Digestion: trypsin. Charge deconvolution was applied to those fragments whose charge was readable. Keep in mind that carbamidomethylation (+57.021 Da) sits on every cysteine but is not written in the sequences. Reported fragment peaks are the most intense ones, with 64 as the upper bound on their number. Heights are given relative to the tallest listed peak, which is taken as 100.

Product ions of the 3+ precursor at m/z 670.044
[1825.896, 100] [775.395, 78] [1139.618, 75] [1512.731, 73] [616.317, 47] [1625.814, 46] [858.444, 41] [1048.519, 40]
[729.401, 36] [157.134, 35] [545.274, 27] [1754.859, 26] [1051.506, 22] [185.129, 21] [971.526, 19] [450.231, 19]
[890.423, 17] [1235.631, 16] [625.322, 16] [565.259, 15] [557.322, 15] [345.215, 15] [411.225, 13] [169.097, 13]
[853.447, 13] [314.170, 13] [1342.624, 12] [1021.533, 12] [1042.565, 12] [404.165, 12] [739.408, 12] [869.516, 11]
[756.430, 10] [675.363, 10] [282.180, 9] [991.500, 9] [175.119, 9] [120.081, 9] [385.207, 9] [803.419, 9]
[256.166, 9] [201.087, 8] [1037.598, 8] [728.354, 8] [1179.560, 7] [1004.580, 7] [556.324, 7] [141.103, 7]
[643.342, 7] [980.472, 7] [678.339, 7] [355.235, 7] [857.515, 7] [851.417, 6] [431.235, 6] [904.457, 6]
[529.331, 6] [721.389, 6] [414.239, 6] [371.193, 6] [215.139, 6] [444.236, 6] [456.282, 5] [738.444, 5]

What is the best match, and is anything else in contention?
ISNVQTIIPALELANQQR - 0.99

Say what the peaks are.
y_10	1139.62
y_5	616.32
y_7	858.44
y_6	729.40
y_4	545.27
y_8	971.53
internal PALE	411.23
internal ALE	314.17
y_9	1042.57
b_8	869.52
b_7	756.43
internal IPA	282.18
y_1	175.12
b_10	1037.60
b_6	643.34
y_3	431.24
b_4	414.24
internal QTII	456.28

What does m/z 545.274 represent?
Assignment for m/z 545.274: y_4, i.e. the last 4 residues (NQQR), charge 1+.

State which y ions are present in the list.
y1, y3, y4, y5, y6, y7, y8, y9 and y10.